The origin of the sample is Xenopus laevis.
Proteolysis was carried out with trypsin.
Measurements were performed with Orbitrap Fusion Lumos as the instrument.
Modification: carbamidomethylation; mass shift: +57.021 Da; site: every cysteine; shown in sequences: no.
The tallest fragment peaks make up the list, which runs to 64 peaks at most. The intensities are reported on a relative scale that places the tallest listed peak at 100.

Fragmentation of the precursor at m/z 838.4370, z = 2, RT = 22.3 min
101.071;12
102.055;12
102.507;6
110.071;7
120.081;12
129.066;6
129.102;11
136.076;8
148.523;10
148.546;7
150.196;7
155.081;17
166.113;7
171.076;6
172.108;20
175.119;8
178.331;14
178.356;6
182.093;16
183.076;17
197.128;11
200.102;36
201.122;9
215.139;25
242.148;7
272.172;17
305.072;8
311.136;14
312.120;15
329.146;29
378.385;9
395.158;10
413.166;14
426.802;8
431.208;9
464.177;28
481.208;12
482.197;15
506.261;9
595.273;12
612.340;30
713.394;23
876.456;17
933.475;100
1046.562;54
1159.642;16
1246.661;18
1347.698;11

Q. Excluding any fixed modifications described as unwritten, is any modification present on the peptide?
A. No, there is none to report.

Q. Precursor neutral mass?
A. Mass (neutral) 1674.859 Da, computed as (m/z − 1.00728) × 2.

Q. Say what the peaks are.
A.
| m/z | ion |
|---|---|
| 933.475 | y9 |
| 1046.562 | y10 |
| 200.102 | b2 |
| 612.340 | y6 |
| 329.146 | b3 |
| 713.394 | y7 |
| 172.108 | a2 |
| 1246.661 | y12 |
| 183.076 | b2-NH3 |
| 876.456 | y8 |
| 272.172 | y2 |
| 1159.642 | y11 |
| 182.093 | b2-H2O |
| 312.120 | b3-NH3 |
| 311.136 | b3-H2O |
| 413.166 | b4-NH3 |
| 102.055 | immonium E |
| 101.071 | a1 |
| 201.122 | internal-SL |
| 136.076 | immonium Y |
| 175.119 | y1 |

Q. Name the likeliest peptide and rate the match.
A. QAETSLLGYTPAATPR [high]